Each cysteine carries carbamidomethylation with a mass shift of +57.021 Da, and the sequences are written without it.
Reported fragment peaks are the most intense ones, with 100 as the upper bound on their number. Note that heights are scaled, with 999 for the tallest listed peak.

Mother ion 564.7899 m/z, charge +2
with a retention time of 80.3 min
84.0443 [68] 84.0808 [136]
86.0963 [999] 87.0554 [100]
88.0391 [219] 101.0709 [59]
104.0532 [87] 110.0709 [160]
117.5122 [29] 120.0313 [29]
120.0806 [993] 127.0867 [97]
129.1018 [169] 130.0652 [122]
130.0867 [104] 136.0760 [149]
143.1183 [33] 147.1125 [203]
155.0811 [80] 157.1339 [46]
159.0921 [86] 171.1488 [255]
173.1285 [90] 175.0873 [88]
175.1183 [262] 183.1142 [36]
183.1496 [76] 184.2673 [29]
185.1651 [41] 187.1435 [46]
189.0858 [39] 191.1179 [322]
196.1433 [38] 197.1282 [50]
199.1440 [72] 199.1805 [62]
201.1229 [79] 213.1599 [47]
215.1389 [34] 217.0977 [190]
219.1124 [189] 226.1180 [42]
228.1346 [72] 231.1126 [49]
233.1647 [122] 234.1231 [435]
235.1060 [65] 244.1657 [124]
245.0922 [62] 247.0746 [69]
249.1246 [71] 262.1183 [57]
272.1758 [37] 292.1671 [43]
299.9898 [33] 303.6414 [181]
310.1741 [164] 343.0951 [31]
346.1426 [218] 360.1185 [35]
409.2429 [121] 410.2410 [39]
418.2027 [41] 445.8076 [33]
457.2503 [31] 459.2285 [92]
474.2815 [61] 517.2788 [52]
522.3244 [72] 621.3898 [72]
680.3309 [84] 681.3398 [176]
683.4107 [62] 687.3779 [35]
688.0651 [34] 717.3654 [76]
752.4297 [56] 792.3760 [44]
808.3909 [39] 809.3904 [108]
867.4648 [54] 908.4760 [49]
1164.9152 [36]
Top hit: NFDMVIVYK (confidence 0.99)
Modified residues: none
Error: -2.9 ppm
Matched intensity: 51%
Bond coverage: 7 of 8
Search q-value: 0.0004
Protein match: FACT complex subunit SPT16 (SUPT16H, Q9Y5B9)
Species: Homo sapiens
Measured neutral mass: 1127.565 Da
Order taken from the database: N1-F2
Annotated peaks: 84.0808 imm K-NH3; 86.0963 imm L/I; 87.0554 a1; 88.0391 imm D; 104.0532 imm M; 120.0806 imm F; 129.1018 y1-H2O; 130.0867 y1-NH3; 136.0760 imm Y; 147.1125 y1; 185.1651 internal VI-CO; 213.1599 internal VI; 234.1231 a2; 245.0922 b2-NH3; 247.0746 internal DM; 262.1183 b2; 310.1741 y2; 346.1426 internal DMV; 360.1185 b3-NH3; 409.2429 y3; 459.2285 internal DMVI; 522.3244 y4; 621.3898 y5; 752.4297 y6; 867.4648 y7

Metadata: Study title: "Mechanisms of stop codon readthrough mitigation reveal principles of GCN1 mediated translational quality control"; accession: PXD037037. The study covers Caenorhabditis elegans and Homo sapiens. Digested with trypsin. Precursors were fragmented using HCD; instrument: Q Exactive HF.